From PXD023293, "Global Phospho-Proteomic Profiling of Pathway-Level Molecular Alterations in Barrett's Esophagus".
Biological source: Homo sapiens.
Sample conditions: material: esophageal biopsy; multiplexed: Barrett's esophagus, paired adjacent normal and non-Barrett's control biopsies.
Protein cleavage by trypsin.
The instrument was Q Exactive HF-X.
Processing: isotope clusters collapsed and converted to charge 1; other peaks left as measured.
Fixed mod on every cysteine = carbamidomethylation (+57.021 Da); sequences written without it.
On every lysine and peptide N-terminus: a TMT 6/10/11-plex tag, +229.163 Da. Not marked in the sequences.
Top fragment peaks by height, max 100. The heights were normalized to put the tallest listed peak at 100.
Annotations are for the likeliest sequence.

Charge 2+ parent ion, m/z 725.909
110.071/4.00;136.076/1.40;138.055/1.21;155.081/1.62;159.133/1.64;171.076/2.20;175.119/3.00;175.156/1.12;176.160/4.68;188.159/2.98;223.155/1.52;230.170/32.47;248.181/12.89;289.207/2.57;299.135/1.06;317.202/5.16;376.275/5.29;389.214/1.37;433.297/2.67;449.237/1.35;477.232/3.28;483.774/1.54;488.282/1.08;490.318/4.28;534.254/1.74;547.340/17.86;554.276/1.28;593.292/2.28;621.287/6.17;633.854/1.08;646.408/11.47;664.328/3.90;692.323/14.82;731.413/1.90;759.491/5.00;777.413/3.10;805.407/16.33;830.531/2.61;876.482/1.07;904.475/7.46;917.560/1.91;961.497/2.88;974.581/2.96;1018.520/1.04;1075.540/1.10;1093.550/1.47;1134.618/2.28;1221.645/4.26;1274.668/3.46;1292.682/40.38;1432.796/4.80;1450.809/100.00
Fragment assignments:
y1 +K	376.275
y2 +G	433.297
y3 +G	490.318
y4 +G	547.340
y5 +V	646.408
y6 +I	759.491
y7 +A	830.531
y8 +S	917.560
y9 +G	974.581
y10 +C	1134.618
b1 +S	317.202
b2 +C	477.232
b3 +G	534.254
b4 +S	621.287
b5 +A	692.323
b6 +I	805.407
b7 +V	904.475
b8 +G	961.497
b9 +G	1018.520
b10 +G	1075.540
a1	289.207
a2	449.237
a4	593.292
a5	664.328
a6	777.413
a7	876.482
prec	1450.809
intact tag	230.170
Best match: SCGSAIVGGGK
Assignment confidence: near certain
PTMs: only the fixed ones
Elemental formula: C55[13C]8H109N15[15N]2O19S
Matched intensity: 72%
Bond coverage: 10 of 10
Protein's organism: Homo sapiens
Peptide ends: one end was not made by the enzyme
Order not fixed by the main ion series: none